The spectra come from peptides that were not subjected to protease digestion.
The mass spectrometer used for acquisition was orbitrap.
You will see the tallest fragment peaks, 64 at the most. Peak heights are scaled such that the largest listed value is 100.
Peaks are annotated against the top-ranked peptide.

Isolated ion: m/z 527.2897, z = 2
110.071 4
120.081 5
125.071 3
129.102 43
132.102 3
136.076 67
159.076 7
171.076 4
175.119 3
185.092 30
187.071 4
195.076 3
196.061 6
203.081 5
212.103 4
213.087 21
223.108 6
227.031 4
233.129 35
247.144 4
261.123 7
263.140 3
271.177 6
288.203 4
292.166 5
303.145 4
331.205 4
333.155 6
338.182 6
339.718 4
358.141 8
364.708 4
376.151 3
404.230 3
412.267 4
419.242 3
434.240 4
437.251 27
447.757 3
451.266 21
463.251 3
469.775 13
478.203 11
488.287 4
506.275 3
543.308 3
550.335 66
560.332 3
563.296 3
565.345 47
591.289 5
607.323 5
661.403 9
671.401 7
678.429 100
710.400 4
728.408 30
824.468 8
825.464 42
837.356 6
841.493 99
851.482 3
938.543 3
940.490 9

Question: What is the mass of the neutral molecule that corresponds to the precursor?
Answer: Take the m/z, subtract 1.00728, multiply what remains by 2, and you get 1052.565 Da.

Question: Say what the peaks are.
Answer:
* 132.102 = y1
* 136.076 = imm. Y
* 185.092 = a2
* 195.076 = b2-H2O
* 213.087 = b2
* 233.129 = int. PY-CO
* 261.123 = int. PY
* 263.140 = int. VY
* 271.177 = y2-NH3
* 288.203 = y2
* 292.166 = int. YK
* 331.205 = y5-NH3++
* 339.718 = y5++
* 358.141 = b3-H2O
* 376.151 = b3
* 419.242 = int. VYR
* 434.240 = y3-NH3
* 451.266 = y3
* 469.775 = y7++
* 488.287 = int. PYKV
* 550.335 = y4
* 661.403 = y5-NH3
* 678.429 = y5
* 824.468 = y6-NH3
* 841.493 = y6
* 938.543 = y7

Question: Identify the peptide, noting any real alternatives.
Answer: DPYKVYRI
Posterior probability: 99%

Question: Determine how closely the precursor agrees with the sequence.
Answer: We calculate m/z 527.2900, so the error is -0.6 ppm.

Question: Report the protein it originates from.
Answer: Interferon regulatory factor 4 (IRF4, Q15306), residues 120 to 127.

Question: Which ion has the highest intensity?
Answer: m/z 678.429 is labelled y5, which refers to the last 5 residues (KVYRI), charge 1+.

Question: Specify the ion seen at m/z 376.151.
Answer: The peak at m/z 376.151 is the ion b3, which here means the first 3 residues (DPY), charge 1+.